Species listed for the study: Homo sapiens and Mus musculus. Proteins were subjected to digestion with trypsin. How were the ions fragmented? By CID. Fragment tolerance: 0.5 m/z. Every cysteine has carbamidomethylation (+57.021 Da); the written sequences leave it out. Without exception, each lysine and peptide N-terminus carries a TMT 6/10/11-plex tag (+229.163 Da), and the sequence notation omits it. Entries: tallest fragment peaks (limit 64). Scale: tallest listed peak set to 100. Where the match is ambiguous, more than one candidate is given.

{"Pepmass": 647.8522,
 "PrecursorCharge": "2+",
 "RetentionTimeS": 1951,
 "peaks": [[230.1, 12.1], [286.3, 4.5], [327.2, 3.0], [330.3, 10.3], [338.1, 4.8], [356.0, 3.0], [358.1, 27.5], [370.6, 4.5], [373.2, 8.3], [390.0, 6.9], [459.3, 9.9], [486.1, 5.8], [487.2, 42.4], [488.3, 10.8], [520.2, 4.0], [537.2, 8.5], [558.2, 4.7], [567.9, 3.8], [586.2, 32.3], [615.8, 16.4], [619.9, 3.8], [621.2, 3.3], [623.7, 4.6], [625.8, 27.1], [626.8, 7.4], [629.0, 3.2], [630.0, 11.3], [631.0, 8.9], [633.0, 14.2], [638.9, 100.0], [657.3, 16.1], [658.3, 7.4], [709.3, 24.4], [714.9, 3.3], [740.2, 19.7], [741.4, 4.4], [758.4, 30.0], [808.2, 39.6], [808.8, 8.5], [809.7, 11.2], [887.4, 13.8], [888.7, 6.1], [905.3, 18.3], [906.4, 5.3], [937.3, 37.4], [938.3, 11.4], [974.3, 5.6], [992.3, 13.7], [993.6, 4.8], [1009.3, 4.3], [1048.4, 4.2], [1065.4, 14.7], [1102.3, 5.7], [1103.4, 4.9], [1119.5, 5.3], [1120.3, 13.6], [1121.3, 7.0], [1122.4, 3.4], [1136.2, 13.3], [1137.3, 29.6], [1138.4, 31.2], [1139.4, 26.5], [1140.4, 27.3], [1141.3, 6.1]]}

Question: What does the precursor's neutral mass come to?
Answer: 1293.690 Da = 2 × (m/z − 1.00728).

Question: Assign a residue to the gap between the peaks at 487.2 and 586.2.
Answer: The residue matching the gap of 99.0 is valine (V), residue mass 99.1.

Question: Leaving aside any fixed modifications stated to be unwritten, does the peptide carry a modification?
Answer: Negative.

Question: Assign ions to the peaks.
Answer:
390.0  y(3)
537.2  y(4)
709.3  y(6)
808.2  y(7)
937.3  y(8)
358.1  b(1)
487.2  b(2)
586.2  b(3)
657.3  b(4)
758.4  b(5)
905.3  b(6)
992.3  b(7)
1120.3  b(8)
373.2  y(3)-NH3
520.2  y(4)-NH3
740.2  b(5)-H2O
887.4  b(6)-H2O
974.3  b(7)-H2O
1102.3  b(8)-H2O
330.3  a(1)
459.3  a(2)
558.2  a(3)
638.9  p-H2O²⁺
488.3  b(2) iso1
658.3  b(4) iso1
906.4  b(6) iso1
938.3  y(8) iso1
1121.3  b(8) iso1

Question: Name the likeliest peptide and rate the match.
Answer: QEVATFSQR [99%]